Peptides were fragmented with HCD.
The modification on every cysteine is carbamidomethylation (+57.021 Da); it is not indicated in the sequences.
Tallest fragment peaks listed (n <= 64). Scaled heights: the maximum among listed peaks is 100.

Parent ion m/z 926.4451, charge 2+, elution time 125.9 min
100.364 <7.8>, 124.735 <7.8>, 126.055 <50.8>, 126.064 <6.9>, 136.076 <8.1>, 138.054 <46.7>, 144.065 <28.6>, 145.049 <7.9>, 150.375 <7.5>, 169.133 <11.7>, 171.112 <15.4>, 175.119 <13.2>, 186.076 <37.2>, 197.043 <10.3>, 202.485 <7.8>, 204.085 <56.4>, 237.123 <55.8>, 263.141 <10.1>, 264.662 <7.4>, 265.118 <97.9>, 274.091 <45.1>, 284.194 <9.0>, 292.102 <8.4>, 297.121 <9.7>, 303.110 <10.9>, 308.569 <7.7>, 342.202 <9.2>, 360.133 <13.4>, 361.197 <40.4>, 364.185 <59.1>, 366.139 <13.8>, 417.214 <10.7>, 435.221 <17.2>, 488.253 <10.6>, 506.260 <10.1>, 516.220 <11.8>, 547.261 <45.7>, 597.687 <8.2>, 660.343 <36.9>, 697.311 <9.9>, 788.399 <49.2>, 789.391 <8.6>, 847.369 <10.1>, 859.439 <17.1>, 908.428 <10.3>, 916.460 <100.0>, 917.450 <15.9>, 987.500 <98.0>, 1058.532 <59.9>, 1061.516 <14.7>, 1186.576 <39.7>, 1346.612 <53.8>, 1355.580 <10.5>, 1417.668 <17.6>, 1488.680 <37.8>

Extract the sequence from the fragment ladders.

From precursor m/z 926.4451 and charge 2+, the neutral mass comes to 1850.876 Da.

Starting from water plus a proton (19.018), the y series reads from the C-terminus:
y1 175.119: +156.101 = R
y2 361.197: +186.078 = W
y(n) 547.261: +186.064 = possibly W, or A + D, or E + G (order not shown)
y(n) 660.343: +113.082 = L/I
y(n) 788.399: +128.056 = Q
y(n) 859.439: +71.040 = A
y(n) 916.460: +57.021 = G
y(n) 987.500: +71.040 = A
y(n) 1058.532: +71.032 = A
y(n) 1186.576: +128.044 = Q
y(n) 1346.612: +160.036 = C(+57.02)
y(n) 1417.668: +71.056 = A
Spacing between the final y ion and MH+: 434.21 = an unread stretch

Starting from a proton (1.007), the b series reads from the N-terminus:
b2 265.118: +264.111 = possibly T + Y (order not shown)
b3 364.185: +99.067 = V
b4 435.221: +71.036 = A
b5 506.260: +71.039 = A

That gives [gap 264.111]VAACQAAGAQL[gap 186.064]WR; these steps do not settle the rest. Read L as L or I.

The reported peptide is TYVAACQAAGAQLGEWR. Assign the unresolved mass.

Gap 264.111 -> TY (264.111)
Gap 186.064 -> GE (186.064)
Its calculated mass is 1850.873 Da, and the precursor gives 1850.876.

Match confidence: 99%
Assigned peaks:
136.076	imm(Y)
171.112	internal VA
175.119	y1
237.123	a2
265.118	b2
303.110	internal AAC
360.133	internal ACQ
361.197	y2
364.185	b3
417.214	b4-H2O
435.221	b4
488.253	b5-H2O
506.260	b5
547.261	y4
660.343	y5
788.399	y6
847.369	b8-H2O
859.439	y7
916.460	y8
917.450	precursor-H2O++
987.500	y9
1058.532	y10
1186.576	y11
1346.612	y12
1417.668	y13
1488.680	y14